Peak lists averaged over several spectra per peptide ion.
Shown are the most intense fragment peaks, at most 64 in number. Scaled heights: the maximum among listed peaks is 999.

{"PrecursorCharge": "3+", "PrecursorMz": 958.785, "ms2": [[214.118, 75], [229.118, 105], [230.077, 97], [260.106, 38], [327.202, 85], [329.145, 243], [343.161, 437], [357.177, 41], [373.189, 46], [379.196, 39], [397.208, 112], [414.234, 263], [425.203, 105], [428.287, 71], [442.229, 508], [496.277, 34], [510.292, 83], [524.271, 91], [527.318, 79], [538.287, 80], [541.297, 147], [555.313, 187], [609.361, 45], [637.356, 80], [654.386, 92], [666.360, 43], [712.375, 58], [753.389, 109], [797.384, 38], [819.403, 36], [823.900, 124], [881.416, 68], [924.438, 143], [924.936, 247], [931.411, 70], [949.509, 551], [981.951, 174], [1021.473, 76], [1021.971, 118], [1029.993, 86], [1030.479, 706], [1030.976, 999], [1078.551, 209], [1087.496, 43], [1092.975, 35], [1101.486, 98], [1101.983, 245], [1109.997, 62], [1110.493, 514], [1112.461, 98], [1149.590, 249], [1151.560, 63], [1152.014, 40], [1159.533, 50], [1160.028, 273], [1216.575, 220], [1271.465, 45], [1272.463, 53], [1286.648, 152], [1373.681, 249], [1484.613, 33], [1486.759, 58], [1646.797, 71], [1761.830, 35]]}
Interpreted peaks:
666.360	y(6)
753.389	y(7)
949.509	y(9)
1078.551	y(10)
1149.590	y(11)
1286.648	y(12)
1373.681	y(13)
1486.759	y(14)
1646.797	y(15)
823.900	y(15) 2+
1761.830	y(16)
881.416	y(16) 2+
924.936	y(17) 2+
1030.976	y(19) 2+
229.118	b(2)
343.161	b(3)
442.229	b(4)
555.313	b(5)
654.386	b(6)
1021.971	y(19)-H2O 2+
1101.983	y(20)-H2O 2+
1152.014	y(21)-NH3 2+
425.203	b(4)-NH3
538.287	b(5)-NH3
637.356	b(6)-NH3
797.384	b(7)-NH3
414.234	a(4)
527.318	a(5)
214.118	internal NV
230.077	internal DN
260.106	internal VC[Carbamidomethyl]
327.202	internal NVL
329.145	internal DNV
373.189	internal LVC[Carbamidomethyl]
397.208	internal AEPV
Putative IDs: {"IDNVLVC[Carbamidomethyl]PN[Deamidated]SN[Deamidated]C[Carbamidomethyl]ISHAEPVSSSFAVR": "95%"}
Mods: carbamidomethylation on C7, deamidation on N9, deamidation on N11 and carbamidomethylation on C12
Calculated monoisotopic mass: 2873.3324 Da
Share of listed intensity explained: 64%
From protein: Aspartate carbamoyltransferase regulatory chain (pyrI, P0A7F3)
Position in protein: 103-128
Organism: Escherichia coli
Order not shown by the fragments: I1-D2, P8-N9, P18-V19, S21-R26

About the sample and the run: Sample organism: Escherichia coli. Peptides were fragmented with HCD.